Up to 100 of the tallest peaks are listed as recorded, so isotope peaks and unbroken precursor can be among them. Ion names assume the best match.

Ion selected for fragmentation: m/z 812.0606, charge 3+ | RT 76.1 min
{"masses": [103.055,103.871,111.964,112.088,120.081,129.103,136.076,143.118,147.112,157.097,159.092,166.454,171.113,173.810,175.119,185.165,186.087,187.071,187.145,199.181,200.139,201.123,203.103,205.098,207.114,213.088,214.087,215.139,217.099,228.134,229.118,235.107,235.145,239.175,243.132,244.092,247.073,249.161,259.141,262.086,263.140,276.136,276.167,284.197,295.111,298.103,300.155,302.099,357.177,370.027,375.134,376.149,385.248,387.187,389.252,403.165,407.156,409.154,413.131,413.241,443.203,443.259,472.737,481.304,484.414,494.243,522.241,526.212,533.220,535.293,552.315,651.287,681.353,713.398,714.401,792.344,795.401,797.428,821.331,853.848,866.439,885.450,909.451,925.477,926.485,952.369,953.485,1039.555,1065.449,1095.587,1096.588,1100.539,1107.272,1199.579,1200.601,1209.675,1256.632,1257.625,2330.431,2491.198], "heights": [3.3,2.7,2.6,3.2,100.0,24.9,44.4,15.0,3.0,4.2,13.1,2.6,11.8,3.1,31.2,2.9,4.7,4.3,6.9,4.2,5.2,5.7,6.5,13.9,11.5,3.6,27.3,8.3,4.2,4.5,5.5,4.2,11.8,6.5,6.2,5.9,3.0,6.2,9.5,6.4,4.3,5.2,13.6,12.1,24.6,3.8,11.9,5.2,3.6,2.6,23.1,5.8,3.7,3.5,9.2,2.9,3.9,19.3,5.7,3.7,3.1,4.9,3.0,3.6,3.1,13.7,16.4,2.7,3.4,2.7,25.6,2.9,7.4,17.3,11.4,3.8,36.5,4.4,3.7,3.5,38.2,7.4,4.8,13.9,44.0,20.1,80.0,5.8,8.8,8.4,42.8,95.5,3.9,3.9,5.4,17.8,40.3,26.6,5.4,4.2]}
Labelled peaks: 112.088 is immonium R-NH3, 120.081 is immonium F, 129.103 is int GV-CO, 136.076 is immonium Y, 157.097 is int GV, 175.119 is y1, 186.087 is int AN, 187.071 is int EG, 187.145 is int LT-CO, 200.139 is int NI-CO, 201.123 is int DL-CO, 207.114 is int FS-CO, 215.139 is int LT, 217.099 is int FS-H2O, 228.134 is int NI, 229.118 is int DL, 235.107 is int FS, 243.132 is int IE, 244.092 is int NE, 259.141 is y2-NH3, 262.086 is int M(+15.99)N, 276.167 is y2, 295.111 is b2, 300.155 is int IEG, 302.099 is int GED, 357.177 is int NIE, 389.252 is y3, 407.156 is int NEY, 409.154 is b3, 494.243 is a4, 522.241 is b4, 535.293 is y4-NH3, 552.315 is y4, 651.287 is b5, 681.353 is y5, 795.401 is y6, 866.439 is y7, 952.369 is b8, 1065.449 is b9, 1100.539 is y9, 1256.632 is y11, 1257.625 is y11 isotope
Proposed sequence: FM(+15.99)NIEGEDLIGVFSANEYLTR (0.99)
PTMs: oxidation on M2
Elemental formula: C108H164N26O36S
Monoisotopic mass: 2433.1522 Da
Intensity explained: 58%
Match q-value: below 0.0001
Protein match: NADPH-dependent glutamate synthase (sudA, A0A0B7GTF1)
Observed mass: 2433.160 Da
Order taken from the database: F1-M2, G6-D8, G11-V12, F13-S14
Apparently also in the isolation window: LGLELGLPDYLVYR, 2+, precursor 810.96. Ions: 171.113 is b2, 284.197 is b3, 413.241 is b4, 713.398 is y5, 925.477 is y7, 1095.587 is y9

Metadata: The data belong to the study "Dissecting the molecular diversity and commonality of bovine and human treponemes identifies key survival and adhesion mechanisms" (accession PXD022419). The peptides result from digestion with trypsin. The measurements were made on Q Exactive.